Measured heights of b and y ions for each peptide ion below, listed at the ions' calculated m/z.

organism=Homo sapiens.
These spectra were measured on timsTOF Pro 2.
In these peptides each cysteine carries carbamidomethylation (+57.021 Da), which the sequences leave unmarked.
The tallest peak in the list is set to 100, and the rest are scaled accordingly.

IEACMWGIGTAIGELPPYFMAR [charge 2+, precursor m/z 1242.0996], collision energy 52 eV
1635.8563,20.6 [y15]
1602.7655,26.7 [b15]
1522.7722,51.1 [y14]
1489.6814,7.6 [b14]
1364.7031,41.2 [y12]
1303.6173,26.7 [b12]
1190.5333,23.7 [b11]
1180.5819,80.9 [y10]
1119.4962,40.5 [b10]
1018.4485,48.1 [b9]
994.5179,32.8 [y8]
961.4270,74.8 [b8]
881.4338,67.2 [y7]
848.3430,59.5 [b7]
791.3215,26.7 [b6]
784.3810,32.8 [y6]
605.2422,56.5 [b5]
524.2650,43.5 [y4]
474.2017,58.0 [b4]
377.1966,100.0 [y3]

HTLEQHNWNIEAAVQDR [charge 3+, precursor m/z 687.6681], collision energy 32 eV
1201.5961,21.3 [y10]
1015.5167,38.2 [y9]
962.4690,62.3 [y16 2+]
943.9426,52.2 [b16 2+]
911.9452,57.0 [y15 2+]
901.4738,100.0 [y8]
822.3999,34.3 [b14 2+]
788.3897,84.1 [y7]
772.8657,47.3 [b13 2+]
746.3580,32.9 [b6]
737.3471,33.3 [b12 2+]
726.8525,30.0 [y12 2+]
701.8286,65.2 [b11 2+]
659.3471,84.1 [y6]
637.3073,68.1 [b10 2+]
609.2991,29.5 [b5]
588.3100,36.7 [y5]
580.7653,51.7 [b9 2+]
523.7438,64.7 [b8 2+]
517.2729,43.5 [y4]
481.2405,47.8 [b4]
451.2405,34.3 [y8 2+]
430.7041,59.9 [b7 2+]

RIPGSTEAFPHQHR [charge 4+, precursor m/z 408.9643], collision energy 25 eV
892.4537,13.4 [y7]
821.4165,12.4 [y6]
812.4261,9.3 [b8]
741.3890,15.2 [b7]
674.3481,100.0 [y5]
633.8024,28.1 [y11 2+]
612.3464,12.9 [b6]
577.2953,18.8 [y4]
561.7756,21.0 [y9 2+]
511.2987,39.6 [b5]
511.2518,32.6 [y8 2+]
446.7305,29.2 [y7 2+]
440.2365,54.1 [y3]
424.2667,86.4 [b4]
411.2119,17.4 [y6 2+]
367.2452,24.7 [b3]
337.6777,50.0 [y5 2+]
312.1779,21.3 [y2]
289.1513,20.1 [y4 2+]
270.1924,16.7 [b2]

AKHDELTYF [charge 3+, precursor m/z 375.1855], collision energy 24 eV
795.3995,100.0 [b7]
694.3519,23.1 [b6]
672.3239,41.6 [y5]
581.2678,59.5 [b5]
452.2252,39.3 [b4]
398.2034,48.6 [b7 2+]
347.6796,61.9 [b6 2+]
337.1983,45.7 [b3]
291.1375,74.0 [b5 2+]

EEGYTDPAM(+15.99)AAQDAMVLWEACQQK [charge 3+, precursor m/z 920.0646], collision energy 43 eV
1597.6145,10.7 [b15]
1466.5740,90.3 [b14]
1292.6125,29.1 [y10]
1161.5721,30.1 [y9]
1152.4514,77.7 [b11]
1062.5037,56.3 [y8]
1032.4709,100.0 [y18 2+]
949.4196,73.8 [y7]
863.3417,72.8 [b8]
763.3403,75.7 [y6]
695.2519,68.9 [b6]
634.2977,43.7 [y5]
475.2134,79.6 [y7 2+]
316.1139,77.7 [b3]